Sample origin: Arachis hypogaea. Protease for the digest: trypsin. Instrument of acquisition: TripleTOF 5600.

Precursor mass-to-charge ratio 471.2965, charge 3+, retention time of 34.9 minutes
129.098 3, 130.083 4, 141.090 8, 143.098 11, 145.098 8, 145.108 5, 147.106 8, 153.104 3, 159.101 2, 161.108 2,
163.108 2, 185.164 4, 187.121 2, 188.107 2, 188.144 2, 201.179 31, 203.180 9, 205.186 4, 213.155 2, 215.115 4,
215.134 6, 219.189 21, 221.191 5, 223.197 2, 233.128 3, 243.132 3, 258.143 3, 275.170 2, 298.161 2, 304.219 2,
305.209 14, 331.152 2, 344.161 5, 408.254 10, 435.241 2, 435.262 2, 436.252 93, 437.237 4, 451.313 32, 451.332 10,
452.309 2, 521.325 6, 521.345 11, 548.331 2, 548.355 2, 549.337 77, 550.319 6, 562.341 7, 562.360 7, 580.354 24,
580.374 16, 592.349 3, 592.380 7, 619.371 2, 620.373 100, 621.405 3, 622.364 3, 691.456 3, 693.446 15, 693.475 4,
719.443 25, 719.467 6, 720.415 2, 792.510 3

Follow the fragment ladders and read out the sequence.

The neutral mass is 1410.868 Da for the 3+ precursor at m/z 471.2965.

y fragments, read from the C-terminus, starting with one water and one proton (19.018):
y1 451.313: +432.295 = K(+304.21)
y2 580.354: +129.041 = E
y3 693.446: +113.092 = L/I
y4 792.510: +99.064 = V
Whole peptide (MH+) minus the last y ion: 619.36 = an unassigned stretch

b series, read from the N-terminus, starting from a proton (1.007):
b1 436.252: +435.245 = M with the terminal +304.21
b2 549.337: +113.085 = L/I
b3 620.373: +71.036 = A
b4 719.443: +99.070 = V
From the final b ion to the whole peptide (MH+ minus water): 674.42 = an unassigned stretch

Spectrum assigned to [iTRAQ8plex]-MLAVLEK[iTRAQ8plex] (calc. 1410.873 Da). The mass differences alone cannot distinguish L from I.

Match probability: 0.99
Identified fragments: int(LE) at 243.132 | a1 at 408.254 | b1 at 436.252 | y1 at 451.313 | a2 at 521.345 | b2 at 549.337 | y2-H2O at 562.341 | y2 at 580.354 | a3 at 592.380 | b3 at 620.373 | y3 at 693.446 | b4 at 719.443 | y4 at 792.510